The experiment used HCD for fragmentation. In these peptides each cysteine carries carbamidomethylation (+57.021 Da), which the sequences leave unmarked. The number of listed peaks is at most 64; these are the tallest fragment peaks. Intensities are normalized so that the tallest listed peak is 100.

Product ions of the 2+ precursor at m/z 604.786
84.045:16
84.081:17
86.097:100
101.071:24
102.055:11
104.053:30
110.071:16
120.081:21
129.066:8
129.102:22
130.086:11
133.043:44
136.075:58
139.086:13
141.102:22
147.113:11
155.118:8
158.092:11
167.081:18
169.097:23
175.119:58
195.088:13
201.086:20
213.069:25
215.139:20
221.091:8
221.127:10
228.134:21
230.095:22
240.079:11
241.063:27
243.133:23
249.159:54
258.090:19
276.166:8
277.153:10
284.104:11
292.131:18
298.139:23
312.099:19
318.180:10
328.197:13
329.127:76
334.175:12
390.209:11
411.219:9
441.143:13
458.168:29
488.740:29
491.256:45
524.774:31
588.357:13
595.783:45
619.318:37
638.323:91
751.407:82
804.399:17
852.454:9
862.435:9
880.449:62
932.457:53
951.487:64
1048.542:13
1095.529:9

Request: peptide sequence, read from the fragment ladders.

The precursor has m/z 604.786 and charge 2+, which gives a neutral mass of 1207.557 Da.

y series, C-terminal residue first, counted from water plus a proton (19.018):
y1 175.119: +156.101 = R
y2 276.166: +101.047 = T
y3 390.209: +114.043 = N
y4 491.256: +101.047 = T
y5 638.323: +147.067 = F
y6 751.407: +113.084 = L/I
y7 880.449: +129.042 = E
y8 951.487: +71.038 = A
y9 1048.542: +97.055 = P
Intact peptide (MH+) less the final y ion: 160.02 = C(+57.02)

The b series goes from the N-terminus, and its starting value is a proton (1.007):
b2 258.090: +257.083 = perhaps C(+57.02) + P, or E + Q (order unknown)
b3 329.127: +71.037 = A
b4 458.168: +129.041 = E

Answer: the peptide is CPAELFTNTR, with calculated mass 1207.566 Da. The ladders do not distinguish L from I.

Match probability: 0.90
Peak annotations:
Imm-E-H2O	84.05
Imm-L/I	86.10
Imm-E	102.06
Imm-F	120.08
a1	133.04
internal-PA-CO	141.10
y1-NH3	158.09
internal-PA	169.10
y1	175.12
internal-AE	201.09
internal-EL-CO	215.14
a2	230.10
b2-H2O	240.08
internal-EL	243.13
b2	258.09
y2	276.17
internal-PAE	298.14
b3	329.13
y3	390.21
internal-PAEL	411.22
b4	458.17
y4	491.26
y9^2+	524.77
p-H2O^2+	595.78
y5	638.32
y6	751.41
y7-H2O	862.44
y7	880.45
y8	951.49
y9	1048.54